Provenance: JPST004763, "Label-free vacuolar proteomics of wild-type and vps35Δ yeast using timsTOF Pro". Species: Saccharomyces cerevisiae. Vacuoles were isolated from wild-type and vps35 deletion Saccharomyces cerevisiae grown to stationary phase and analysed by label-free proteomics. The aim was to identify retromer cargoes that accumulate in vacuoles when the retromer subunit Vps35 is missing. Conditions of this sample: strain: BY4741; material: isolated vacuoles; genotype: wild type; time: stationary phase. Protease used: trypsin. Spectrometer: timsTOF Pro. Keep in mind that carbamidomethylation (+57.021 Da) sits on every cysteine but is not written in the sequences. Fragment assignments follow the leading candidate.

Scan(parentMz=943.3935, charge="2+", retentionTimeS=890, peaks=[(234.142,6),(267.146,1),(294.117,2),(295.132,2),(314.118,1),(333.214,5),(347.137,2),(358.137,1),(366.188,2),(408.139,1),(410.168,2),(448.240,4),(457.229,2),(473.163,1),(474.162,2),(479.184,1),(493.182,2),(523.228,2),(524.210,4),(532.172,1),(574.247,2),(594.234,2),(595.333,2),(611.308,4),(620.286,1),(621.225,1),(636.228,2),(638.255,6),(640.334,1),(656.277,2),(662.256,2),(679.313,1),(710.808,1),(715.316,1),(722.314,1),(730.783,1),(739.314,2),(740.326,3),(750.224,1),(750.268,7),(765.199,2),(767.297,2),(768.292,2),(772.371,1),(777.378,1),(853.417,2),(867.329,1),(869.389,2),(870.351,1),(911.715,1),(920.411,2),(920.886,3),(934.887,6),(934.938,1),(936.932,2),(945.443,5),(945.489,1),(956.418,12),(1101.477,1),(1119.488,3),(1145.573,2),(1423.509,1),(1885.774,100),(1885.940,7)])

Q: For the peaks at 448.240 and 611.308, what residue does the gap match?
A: They sit 163.068 apart, and that matches tyrosine (Y) (residue mass 163.063).

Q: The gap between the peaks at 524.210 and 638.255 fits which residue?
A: The distance between the peaks is 114.045, which fits the residue mass of asparagine (N), 114.043.

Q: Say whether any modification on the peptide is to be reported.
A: No modifications to list.

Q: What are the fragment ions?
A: 234.142 y2 +SK | 333.214 y3 +V | 448.240 y4 +D | 611.308 y5 +Y | 869.389 y7 +EE | 956.418 y8 +S | 1119.488 y9 +Y | 410.168 b3 +FFD | 524.210 b4 +N | 638.255 b5 +N | 767.297 b6 +E | 1101.477 y9-H2O | 621.225 b5-NH3 | 750.268 b6-NH3 | 267.146 a2 | 934.887 parent-NH3++ | 1885.774 parent | 358.137 internal NNE | 408.139 internal EYD | 473.163 internal DNNE

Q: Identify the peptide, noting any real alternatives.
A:
  FFDNNEYSEEYDVSK: high